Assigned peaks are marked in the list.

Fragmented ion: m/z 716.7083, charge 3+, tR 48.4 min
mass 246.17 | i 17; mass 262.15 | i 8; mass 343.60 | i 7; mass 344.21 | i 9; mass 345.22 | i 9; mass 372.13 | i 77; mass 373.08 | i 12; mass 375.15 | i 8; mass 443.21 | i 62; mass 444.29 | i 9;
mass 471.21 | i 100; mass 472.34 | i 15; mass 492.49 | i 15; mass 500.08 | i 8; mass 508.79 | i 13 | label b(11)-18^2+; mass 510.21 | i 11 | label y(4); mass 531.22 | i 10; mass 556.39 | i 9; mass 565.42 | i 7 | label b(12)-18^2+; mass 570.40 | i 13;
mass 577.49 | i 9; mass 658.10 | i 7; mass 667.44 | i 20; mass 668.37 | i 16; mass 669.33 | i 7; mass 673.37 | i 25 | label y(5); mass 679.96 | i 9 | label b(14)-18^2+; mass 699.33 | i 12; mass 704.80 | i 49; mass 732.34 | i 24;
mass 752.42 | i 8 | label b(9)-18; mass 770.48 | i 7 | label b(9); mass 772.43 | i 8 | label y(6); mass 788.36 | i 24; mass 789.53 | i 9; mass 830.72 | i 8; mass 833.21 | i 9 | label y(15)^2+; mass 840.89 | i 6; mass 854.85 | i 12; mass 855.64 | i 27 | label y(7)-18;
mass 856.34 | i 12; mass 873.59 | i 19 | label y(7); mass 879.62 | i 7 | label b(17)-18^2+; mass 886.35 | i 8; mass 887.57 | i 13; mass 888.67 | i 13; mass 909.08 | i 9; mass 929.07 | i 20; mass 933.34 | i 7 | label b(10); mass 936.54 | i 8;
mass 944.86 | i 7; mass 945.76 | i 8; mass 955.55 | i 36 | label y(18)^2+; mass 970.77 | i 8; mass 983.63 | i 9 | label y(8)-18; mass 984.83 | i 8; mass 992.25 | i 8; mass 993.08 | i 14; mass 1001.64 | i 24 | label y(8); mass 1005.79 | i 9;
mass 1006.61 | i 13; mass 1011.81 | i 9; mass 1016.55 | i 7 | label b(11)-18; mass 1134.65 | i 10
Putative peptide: HTSSAGAASYTLQTVYHILK
Certainty: very high
Modified residues: none; Chemical formula: C96H150N26O30; Calculated monoisotopic mass: 2147.1011 Da; Precursor mass error: +0.9 ppm; Backbone bonds with an ion: 9 of 19; Protein's organism: Trypanosoma brucei; Measured neutral mass: 2147.103 Da; Residues the ladder does not order: H1-T2, S3-A5, G6-S9, T11-L12, H17-K20

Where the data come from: The specimen is from Trypanosoma brucei brucei TREU927. Experimental condition: strain: TREU927; material: affinity-purified mitoribosomal small subunit assembly intermediate. The digesting enzyme was trypsin. Data were collected on LTQ Orbitrap Elite. Fragment tolerance: 0.5 m/z.